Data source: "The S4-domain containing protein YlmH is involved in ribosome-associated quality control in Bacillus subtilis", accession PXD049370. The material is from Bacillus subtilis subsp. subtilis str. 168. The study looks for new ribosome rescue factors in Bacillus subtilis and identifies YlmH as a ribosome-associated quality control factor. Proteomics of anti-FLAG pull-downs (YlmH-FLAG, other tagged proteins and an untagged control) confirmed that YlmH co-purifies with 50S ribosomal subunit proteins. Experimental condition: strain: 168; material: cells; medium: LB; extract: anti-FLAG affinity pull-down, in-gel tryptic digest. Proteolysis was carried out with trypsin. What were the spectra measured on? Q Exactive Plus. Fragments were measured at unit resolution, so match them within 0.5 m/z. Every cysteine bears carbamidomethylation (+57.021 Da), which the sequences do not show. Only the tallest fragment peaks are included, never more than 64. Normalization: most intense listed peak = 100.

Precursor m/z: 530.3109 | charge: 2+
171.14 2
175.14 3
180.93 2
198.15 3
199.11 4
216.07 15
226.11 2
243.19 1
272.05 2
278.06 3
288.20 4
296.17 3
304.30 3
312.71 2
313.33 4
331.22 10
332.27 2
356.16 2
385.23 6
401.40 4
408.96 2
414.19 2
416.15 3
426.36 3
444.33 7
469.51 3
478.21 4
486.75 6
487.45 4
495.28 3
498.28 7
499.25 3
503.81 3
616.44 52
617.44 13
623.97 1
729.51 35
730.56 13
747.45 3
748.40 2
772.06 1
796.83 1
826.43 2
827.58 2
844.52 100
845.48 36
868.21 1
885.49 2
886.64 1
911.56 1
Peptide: SKDITNILR [99%]
Calculated monoisotopic mass: 1058.6084 Da; Matched intensity: 83%; Cleavages seen: 7 of 8; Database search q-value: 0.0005; Residues the ladder does not order: T5-N6
Assigned peaks: y1 175.14, b2-H2O 198.15, b2-NH3 199.11, b2 216.07, y2 288.20, b3-H2O 313.33, b3 331.22, y3 401.40, b4-H2O 426.36, b4 444.33, y8 2+ 486.75, y4-NH3 498.28, y4-NH3 iso1 499.25, y5 616.44, y5 iso1 617.44, y6 729.51, y6 iso1 730.56, y7-H2O 826.43, y7 844.52, y7 iso1 845.48, b8 885.49, b8 iso1 886.64